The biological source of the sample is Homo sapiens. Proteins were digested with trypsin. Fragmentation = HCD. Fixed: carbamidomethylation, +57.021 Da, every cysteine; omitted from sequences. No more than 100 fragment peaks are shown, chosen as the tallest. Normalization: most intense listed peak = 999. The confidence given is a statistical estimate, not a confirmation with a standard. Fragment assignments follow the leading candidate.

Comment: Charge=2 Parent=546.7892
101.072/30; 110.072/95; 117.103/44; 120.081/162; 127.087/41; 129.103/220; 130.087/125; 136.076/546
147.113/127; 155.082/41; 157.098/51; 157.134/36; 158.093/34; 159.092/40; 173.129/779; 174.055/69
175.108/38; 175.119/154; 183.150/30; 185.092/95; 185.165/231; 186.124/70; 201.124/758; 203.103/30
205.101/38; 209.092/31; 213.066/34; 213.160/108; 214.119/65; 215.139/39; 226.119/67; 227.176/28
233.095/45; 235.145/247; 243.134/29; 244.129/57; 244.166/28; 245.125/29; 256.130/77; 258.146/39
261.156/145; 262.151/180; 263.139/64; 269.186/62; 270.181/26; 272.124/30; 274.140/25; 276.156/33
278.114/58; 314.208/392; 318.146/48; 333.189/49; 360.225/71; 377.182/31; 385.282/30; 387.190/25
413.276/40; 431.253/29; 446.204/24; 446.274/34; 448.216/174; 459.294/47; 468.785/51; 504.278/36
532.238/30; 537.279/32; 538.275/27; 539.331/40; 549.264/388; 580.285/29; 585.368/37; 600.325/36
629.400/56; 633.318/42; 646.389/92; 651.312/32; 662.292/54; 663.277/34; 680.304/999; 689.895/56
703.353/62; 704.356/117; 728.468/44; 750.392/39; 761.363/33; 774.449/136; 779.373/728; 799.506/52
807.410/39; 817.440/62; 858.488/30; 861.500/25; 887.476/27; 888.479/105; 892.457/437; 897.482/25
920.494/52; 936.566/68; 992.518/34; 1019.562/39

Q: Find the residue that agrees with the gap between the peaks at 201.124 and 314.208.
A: Observed difference: 113.084. Matching residue: leucine or isoleucine (L/I). Residue mass: 113.084.

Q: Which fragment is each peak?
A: 158.093 [y1-NH3] | 173.129 [a2] | 175.119 [y1] | 185.165 [internal LV-CO] | 201.124 [b2] | 205.101 [internal MT-CO] | 213.160 [internal LV] | 227.176 [internal LL] | 233.095 [internal MT] | 245.125 [y2-NH3] | 262.151 [y2] | 314.208 [b3] | 385.282 [a4] | 413.276 [b4] | 448.216 [y4] | 532.238 [y5-NH3] | 538.275 [precursor-NH3++] | 549.264 [y5] | 662.292 [y6-H2O] | 663.277 [y6-NH3] | 680.304 [y6] | 761.363 [y7-H2O] | 779.373 [y7] | 892.457 [y8]

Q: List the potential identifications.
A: SLLVMTGESR - 0.99

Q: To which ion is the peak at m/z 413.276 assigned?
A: At m/z 413.276: b4, corresponding to the first 4 residues (SLLV), charge 1+.

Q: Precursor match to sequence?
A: Error in ppm: -0.6 (calculated m/z 546.7895).

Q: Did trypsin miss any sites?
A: No site was missed.